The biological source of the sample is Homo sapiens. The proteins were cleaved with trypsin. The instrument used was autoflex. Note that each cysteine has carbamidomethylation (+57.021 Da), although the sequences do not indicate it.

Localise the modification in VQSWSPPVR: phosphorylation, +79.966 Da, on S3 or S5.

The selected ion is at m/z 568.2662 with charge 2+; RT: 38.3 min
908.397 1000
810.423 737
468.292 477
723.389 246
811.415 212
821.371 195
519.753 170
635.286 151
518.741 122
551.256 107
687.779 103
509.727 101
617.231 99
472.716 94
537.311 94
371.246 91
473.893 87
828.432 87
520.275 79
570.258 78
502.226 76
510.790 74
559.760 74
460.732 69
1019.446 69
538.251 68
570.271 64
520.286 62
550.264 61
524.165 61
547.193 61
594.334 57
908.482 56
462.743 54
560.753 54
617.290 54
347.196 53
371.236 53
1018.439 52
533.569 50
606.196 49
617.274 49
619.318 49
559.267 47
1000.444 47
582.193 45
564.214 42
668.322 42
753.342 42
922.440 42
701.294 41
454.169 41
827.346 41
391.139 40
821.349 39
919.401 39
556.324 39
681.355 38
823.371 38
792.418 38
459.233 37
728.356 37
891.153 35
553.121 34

Checked against y5 at 635.286 and y6 at 821.371: S5 fits, no fit for S3. S5 is the modified position, so the peptide reads VQSWS(ph)PPVR.

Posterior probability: 0.99
What each peak is: 371.24: y3, 468.29: y4, 635.29: y5, 821.37: y6, 908.40: y7, 518.74: y8^2+, 537.31: y5-98, 617.27: y5-18, 723.39: y6-98, 810.42: y7-98, 1018.44: y8-18, 1019.45: y8-17, 509.73: y8-18^2+, 570.27: b5-98, 559.27: prec-18^2+, 559.76: prec-17^2+